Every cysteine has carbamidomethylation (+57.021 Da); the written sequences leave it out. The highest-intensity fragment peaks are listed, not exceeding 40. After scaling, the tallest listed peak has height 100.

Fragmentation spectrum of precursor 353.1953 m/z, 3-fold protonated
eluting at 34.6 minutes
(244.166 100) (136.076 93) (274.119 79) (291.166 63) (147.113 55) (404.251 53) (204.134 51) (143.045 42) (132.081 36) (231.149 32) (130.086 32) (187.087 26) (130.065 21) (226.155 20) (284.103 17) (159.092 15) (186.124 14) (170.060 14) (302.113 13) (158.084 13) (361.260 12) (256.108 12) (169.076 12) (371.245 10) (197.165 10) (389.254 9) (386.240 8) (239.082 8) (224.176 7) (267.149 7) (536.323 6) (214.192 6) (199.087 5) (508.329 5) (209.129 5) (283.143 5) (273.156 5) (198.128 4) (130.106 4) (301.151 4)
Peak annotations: 147.113 (y1 +K), 244.166 (y2 +P), 389.254 (b3 +KIF), 536.323 (b4 +F), 130.086 (y1-NH3), 226.155 (y2-H2O), 224.176 (b2-H2O), 371.245 (b3-H2O), 186.124 (b3-H2O++), 214.192 (a2), 361.260 (a3), 508.329 (a4), 136.076 (Imm-Y)
Call: KIFFYDPK 0.98
Mods: none
Precursor mass error: -0.3 ppm
Matched intensity: 39%
Cleavages seen: 4 of 7
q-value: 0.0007
Taxon: Equus caballus
Observed mass: 1056.564 Da

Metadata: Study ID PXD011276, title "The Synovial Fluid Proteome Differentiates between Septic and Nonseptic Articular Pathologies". Organism of origin: Equus caballus. Sample details: material: synovial fluid; health: osteochondrosis; extract: ProteoMiner low-abundance protein enrichment, on-bead tryptic digest. Digestion enzyme: trypsin. Measured on Q Exactive.